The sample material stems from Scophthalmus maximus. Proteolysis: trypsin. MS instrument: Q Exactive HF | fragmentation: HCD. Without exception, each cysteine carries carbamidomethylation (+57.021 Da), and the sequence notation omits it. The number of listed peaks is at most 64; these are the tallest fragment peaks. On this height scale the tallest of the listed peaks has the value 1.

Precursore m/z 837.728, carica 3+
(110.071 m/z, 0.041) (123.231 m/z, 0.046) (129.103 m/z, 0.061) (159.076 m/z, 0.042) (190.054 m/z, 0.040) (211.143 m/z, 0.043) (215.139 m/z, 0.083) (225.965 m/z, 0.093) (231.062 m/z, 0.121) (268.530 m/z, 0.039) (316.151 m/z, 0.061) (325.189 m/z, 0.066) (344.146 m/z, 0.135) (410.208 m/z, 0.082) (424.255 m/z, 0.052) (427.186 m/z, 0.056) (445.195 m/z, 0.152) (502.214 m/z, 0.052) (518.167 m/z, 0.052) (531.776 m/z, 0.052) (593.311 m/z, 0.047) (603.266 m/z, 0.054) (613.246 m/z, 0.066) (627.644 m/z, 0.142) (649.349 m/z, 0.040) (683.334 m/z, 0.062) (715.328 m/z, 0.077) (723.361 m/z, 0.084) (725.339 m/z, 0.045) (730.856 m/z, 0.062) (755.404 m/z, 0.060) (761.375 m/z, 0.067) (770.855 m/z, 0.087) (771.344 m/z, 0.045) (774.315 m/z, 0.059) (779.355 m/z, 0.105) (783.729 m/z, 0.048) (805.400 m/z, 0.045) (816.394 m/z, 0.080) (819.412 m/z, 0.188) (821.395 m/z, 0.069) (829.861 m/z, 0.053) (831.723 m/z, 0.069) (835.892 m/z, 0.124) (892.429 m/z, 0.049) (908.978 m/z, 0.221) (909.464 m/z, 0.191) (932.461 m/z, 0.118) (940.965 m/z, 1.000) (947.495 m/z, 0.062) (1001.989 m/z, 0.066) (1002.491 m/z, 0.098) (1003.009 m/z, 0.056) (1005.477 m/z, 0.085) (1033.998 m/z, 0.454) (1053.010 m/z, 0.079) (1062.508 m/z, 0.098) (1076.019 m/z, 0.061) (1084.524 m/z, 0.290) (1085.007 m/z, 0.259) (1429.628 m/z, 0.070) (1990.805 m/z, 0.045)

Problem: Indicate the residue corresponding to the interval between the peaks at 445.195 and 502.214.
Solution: The gap amounts to 57.019; the matching residue is glycine (G) at residue mass 57.021.

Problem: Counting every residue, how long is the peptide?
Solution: Number of residues: 22.

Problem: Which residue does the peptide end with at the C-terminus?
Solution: Residue: arginine (R).

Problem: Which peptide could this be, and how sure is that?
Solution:
* DDLTGEPLIQHDDDKPEALM(ox)SR, confident

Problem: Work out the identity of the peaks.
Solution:
| m/z | ion |
|---|---|
| 110.071 | immonium H |
| 159.076 | TG internal |
| 211.143 | PL internal |
| 215.139 | LT internal |
| 231.062 | b(2)+ |
| 316.151 | a(3)+ |
| 344.146 | b(3)+ |
| 410.208 | y(7)++ |
| 427.186 | b(4)-H2O+ |
| 445.195 | b(4)+ |
| 502.214 | b(5)+ |
| 531.776 | y(9)++ |
| 593.311 | y(5)+ |
| 613.246 | b(6)-H2O+ |
| 715.328 | y(12)++ |
| 725.339 | b(13)++ |
| 755.404 | y(7)-CH4SO+ |
| 774.315 | b(14)-NH3++ |
| 779.355 | y(13)++ |
| 816.394 | precursor-CH4SO+++ |
| 819.412 | y(7)+ |
| 831.723 | precursor-H2O+++ |
| 835.892 | y(14)++ |
| 892.429 | y(15)++ |
| 932.461 | y(16)-NH3++ |
| 940.965 | y(16)++ |
| 947.495 | y(8)+ |
| 1005.477 | y(17)++ |
| 1033.998 | y(18)++ |
| 1062.508 | y(9)+ |
| 1076.019 | y(19)-NH3++ |
| 1084.524 | y(19)++ |
| 1429.628 | y(12)+ |

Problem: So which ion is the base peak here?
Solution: At m/z 940.965 the ion is y(16)++, which denotes the last 16 residues (PLIQHDDDKPEALMSR), charge 2+.

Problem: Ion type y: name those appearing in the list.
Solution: y5, y7, y8, y9, y12, y13, y14, y15, y16, y17, y18 and y19.

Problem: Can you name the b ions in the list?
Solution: b2, b3, b4, b5 and b13.

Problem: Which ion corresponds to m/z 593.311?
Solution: Ion: y(5)+. m/z: 593.311. Corresponds to the last 5 residues (ALMSR), charge 1+.